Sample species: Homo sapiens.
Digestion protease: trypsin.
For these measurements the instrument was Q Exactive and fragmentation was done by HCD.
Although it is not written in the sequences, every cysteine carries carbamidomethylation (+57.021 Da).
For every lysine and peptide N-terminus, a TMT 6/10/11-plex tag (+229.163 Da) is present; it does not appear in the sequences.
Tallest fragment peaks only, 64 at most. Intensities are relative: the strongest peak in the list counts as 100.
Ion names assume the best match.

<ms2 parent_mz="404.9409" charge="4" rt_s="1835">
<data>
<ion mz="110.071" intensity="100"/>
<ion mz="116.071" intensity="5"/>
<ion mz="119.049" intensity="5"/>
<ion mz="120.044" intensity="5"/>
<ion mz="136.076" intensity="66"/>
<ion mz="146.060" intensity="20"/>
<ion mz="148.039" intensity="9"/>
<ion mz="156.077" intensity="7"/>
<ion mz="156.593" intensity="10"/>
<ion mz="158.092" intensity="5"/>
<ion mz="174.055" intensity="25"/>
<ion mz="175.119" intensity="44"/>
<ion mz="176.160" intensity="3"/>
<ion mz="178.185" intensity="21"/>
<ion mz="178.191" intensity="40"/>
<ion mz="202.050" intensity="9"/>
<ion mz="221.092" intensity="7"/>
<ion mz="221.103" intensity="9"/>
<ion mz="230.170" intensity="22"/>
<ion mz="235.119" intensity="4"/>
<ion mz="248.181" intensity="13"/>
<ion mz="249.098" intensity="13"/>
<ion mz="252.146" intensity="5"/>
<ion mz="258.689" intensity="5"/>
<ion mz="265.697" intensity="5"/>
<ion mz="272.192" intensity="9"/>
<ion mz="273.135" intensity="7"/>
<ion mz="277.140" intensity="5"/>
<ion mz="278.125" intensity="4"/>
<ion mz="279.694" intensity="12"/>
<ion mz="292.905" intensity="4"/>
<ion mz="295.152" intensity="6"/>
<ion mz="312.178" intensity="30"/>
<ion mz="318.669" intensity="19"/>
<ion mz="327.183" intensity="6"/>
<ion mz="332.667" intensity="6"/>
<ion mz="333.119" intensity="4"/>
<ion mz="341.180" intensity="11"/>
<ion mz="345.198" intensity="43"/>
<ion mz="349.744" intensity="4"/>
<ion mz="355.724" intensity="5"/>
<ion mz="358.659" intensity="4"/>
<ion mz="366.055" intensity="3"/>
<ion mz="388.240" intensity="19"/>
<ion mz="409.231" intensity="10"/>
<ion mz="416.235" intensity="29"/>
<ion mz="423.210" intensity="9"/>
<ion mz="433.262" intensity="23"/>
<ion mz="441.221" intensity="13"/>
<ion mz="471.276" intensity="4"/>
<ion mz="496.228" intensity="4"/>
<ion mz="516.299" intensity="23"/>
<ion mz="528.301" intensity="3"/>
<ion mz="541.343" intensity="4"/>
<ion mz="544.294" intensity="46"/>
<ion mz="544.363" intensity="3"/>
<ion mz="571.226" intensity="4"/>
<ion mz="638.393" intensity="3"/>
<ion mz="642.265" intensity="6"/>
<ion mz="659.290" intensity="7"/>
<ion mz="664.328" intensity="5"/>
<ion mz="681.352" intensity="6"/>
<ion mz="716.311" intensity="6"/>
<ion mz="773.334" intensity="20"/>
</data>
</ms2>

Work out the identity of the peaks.
immonium H: 110.071
immonium Y: 136.076
y(2)^2: 156.593
y(1)-NH3: 158.092
y(1): 175.119
internal YG: 221.092
cleaved tag: 230.170
y(2)-NH3: 295.152
y(2): 312.178
b(4)-NH3^2: 332.667
internal GGW[+31.9898]: 333.119
b(4)^2: 341.180
b(1): 345.198
y(5)^2: 358.659
a(2): 388.240
b(2): 416.235
y(3)-H2O: 423.210
y(3): 441.221
a(3): 516.299
b(3): 544.294
y(4)-NH3: 642.265
y(4): 659.290
b(4)-NH3: 664.328
b(4): 681.352
y(5): 716.311
y(6): 773.334

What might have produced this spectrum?
DAQHYGGW[+31.9898]EHR 90%

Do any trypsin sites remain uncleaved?
There are none.

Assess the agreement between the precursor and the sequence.
Error in ppm: +0.9 (calculated m/z 404.9405).